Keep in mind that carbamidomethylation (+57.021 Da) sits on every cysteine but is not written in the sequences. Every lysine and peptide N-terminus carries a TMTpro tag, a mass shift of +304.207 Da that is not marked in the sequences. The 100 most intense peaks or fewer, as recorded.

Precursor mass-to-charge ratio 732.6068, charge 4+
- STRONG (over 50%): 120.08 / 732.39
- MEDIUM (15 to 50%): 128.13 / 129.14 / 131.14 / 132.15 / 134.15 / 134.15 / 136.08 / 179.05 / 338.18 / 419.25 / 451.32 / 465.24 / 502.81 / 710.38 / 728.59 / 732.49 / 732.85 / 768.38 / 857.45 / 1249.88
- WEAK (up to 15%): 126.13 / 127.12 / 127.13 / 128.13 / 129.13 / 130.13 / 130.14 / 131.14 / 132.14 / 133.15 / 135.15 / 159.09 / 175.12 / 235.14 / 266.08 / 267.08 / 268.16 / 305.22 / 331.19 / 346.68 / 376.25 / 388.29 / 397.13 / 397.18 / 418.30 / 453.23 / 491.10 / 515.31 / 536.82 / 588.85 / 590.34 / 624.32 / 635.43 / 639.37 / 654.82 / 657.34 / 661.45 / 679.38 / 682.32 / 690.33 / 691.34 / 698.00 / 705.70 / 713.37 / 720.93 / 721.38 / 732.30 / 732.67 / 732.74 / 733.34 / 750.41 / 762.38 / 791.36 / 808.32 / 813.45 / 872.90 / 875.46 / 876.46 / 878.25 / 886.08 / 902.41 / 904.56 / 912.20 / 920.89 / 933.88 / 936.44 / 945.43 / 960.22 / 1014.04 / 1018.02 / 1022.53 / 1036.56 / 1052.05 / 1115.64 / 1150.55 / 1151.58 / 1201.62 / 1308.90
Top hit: NYQFFIGENMNPDGM[Oxidation]VALLDYR
Posterior probability: 85%
Molecular formula: C125[13C]7H196N30[15N]2O39S2
Share of listed intensity explained: 37%
From protein: Translationally-controlled tumor protein (TPT1, P13693)
Observed mass: 2926.398 Da
Order not fixed by the main ion series: Y2-Q3, F5-M10, N11-V16, A17-D20, Y21-R22
Peak assignments: 120.08 F immonium, 126.13 tag reporter, 127.12 tag reporter, 127.13 tag reporter, 128.13 tag reporter, 128.13 tag reporter, 129.13 tag reporter, 129.14 tag reporter, 130.13 tag reporter, 130.14 tag reporter, 131.14 tag reporter, 131.14 tag reporter, 132.14 tag reporter, 132.15 tag reporter, 133.15 tag reporter, 134.15 tag reporter, 134.15 tag reporter, 135.15 tag reporter, 136.08 Y immonium, 338.18 y2, 419.25 b1, 465.24 FFIG internal, 690.33 y12++, 710.38 b3, 750.41 y6, 857.45 b4, 1150.55 y10-H2O, 1201.62 y11-CH4SO

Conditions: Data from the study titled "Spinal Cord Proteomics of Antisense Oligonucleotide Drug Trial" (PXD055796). The material is from Homo sapiens. The sample: run type: fraction series; material: spinal cord tissue; extract: high-pH reversed-phase peptide fraction; fraction: 87. Proteins were digested with trypsin. Run on Orbitrap Astral, fragmented with HCD.